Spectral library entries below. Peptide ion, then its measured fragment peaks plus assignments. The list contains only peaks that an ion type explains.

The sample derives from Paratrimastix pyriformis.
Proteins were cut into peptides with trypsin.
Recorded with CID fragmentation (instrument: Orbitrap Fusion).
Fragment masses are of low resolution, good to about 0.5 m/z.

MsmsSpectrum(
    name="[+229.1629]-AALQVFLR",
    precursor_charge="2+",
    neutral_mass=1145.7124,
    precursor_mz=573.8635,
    mass_to_charge=np.array([175.12, 271.23, 288.27, 301.22, 344.26, 372.25, 418.23, 435.34, 457.46, 485.32, 517.31, 534.35, 564.98, 662.36, 684.46, 712.43, 713.44, 775.45, 831.54, 846.66, 859.55, 944.57, 972.71]),
    intensity=np.array([240, 116, 57, 259, 45, 247, 252, 85, 38, 281, 35, 107, 399, 178, 68, 999, 68, 244, 86, 621, 929, 74, 542]),
    label=["y1", "y2-17", "y2", "b1", "a2", "b2", "y3-17", "y3", "a3", "b3", "y4-17", "y4", "p-18^2", "y5", "a5", "b5", "b5 13C", "y6", "a6", "y7", "b6", "a7", "b7"]
)
How sure: near certain, 99%

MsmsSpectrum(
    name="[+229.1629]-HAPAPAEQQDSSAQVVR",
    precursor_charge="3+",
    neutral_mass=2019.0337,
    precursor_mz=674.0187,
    mass_to_charge=np.array([274.20, 303.77, 367.19, 373.26, 387.72, 438.25, 452.31, 501.26, 516.25, 572.41, 578.33, 580.29, 606.30, 637.78, 659.46, 707.81, 715.84, 724.88, 746.41, 760.33, 774.49, 791.87, 824.46, 861.35, 864.97, 873.81, 903.57, 923.52, 971.58, 989.53, 1031.54]),
    intensity=np.array([171, 99, 74, 146, 170, 291, 459, 211, 553, 226, 72, 999, 886, 799, 299, 509, 186, 217, 494, 167, 209, 94, 244, 711, 71, 342, 239, 562, 60, 248, 84]),
    label=["y2", "b4^2", "b1", "y3", "b6^2", "b2", "b7^2", "y4", "b8^2", "y5", "a4", "b9^2", "b4", "b10^2", "y6 or y12^2", "y13^2", "b12-18^2", "b12^2", "y7", "b13^2", "b6", "y15^2", "b14^2", "y8", "b15-18^2", "b15^2", "b7", "b16^2", "y9-18", "y9", "b8"]
)
How sure: near certain, 99%